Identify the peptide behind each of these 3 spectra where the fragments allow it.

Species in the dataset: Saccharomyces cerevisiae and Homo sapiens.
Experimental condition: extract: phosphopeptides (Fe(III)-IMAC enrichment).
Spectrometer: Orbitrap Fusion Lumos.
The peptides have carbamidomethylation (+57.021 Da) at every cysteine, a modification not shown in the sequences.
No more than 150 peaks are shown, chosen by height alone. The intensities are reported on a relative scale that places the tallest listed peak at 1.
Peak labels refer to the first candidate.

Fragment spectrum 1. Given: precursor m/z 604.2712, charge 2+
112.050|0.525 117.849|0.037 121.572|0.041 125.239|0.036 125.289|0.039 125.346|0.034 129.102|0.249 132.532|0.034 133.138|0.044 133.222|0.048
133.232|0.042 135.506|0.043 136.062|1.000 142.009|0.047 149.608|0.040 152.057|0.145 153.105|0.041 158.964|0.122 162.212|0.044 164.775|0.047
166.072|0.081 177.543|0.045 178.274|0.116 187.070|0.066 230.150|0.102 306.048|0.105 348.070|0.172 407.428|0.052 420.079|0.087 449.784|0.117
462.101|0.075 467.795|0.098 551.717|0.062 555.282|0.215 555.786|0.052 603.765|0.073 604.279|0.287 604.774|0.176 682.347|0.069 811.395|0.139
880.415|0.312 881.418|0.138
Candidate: unidentified

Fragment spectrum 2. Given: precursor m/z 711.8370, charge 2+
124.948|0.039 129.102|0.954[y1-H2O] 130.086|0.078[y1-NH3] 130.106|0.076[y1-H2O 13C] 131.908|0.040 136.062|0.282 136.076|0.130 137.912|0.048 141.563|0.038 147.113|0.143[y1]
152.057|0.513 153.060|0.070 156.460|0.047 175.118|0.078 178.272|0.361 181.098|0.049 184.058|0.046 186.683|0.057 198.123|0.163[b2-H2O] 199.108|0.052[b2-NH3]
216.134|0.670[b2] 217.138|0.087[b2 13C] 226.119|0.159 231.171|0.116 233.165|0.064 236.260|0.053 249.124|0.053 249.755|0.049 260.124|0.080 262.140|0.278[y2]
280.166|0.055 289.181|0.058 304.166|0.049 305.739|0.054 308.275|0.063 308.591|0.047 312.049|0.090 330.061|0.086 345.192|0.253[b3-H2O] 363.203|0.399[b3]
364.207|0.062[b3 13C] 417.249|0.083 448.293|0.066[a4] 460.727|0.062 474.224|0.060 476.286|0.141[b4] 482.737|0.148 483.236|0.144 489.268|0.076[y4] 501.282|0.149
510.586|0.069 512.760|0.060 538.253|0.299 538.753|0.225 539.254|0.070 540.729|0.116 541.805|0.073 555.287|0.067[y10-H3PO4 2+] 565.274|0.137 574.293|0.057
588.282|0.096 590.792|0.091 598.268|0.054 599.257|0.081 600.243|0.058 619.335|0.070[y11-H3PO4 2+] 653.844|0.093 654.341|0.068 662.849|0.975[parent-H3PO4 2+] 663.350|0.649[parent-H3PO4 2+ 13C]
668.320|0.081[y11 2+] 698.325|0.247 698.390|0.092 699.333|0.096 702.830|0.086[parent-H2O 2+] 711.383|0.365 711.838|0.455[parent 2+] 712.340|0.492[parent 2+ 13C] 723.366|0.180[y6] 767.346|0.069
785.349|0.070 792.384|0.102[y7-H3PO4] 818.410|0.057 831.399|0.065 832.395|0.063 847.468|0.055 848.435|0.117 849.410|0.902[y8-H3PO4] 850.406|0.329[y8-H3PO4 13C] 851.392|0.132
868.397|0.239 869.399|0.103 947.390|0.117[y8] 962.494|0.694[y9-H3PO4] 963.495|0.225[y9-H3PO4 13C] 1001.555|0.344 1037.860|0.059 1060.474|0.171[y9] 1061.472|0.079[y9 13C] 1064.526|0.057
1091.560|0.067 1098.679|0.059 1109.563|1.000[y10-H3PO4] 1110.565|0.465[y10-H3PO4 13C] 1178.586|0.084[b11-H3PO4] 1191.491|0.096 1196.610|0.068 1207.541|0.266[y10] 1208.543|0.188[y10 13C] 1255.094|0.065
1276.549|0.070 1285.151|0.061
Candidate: SKFLGS[Phospho]SFNIDK (0.90); or SKFLGSS[Phospho]FNIDK (0.10)
The site of the modification is ambiguous.
Explained intensity: 59%; Residues whose order the peaks leave open: G5-S6, S7-F8, N9-I10

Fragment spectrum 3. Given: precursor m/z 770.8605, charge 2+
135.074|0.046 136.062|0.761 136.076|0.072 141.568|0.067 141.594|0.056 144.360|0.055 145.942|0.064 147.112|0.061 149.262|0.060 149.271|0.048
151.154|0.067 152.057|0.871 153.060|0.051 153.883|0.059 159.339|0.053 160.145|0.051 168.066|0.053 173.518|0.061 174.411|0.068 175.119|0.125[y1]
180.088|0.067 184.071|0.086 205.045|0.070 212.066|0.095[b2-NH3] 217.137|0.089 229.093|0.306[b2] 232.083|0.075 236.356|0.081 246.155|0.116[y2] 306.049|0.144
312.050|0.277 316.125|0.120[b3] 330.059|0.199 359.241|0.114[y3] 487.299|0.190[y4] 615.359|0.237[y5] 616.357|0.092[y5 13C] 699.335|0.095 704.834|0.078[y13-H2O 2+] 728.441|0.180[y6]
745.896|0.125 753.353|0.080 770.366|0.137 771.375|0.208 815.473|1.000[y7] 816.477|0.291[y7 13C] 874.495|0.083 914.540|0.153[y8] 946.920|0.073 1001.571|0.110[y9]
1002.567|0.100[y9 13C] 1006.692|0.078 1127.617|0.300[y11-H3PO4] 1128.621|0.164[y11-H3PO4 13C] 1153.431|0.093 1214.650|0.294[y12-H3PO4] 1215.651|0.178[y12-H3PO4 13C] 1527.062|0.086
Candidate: NNSGS[Phospho]SVSLQQLAR (0.90)
Explained intensity: 47%; Residues whose order the peaks leave open: G4-S5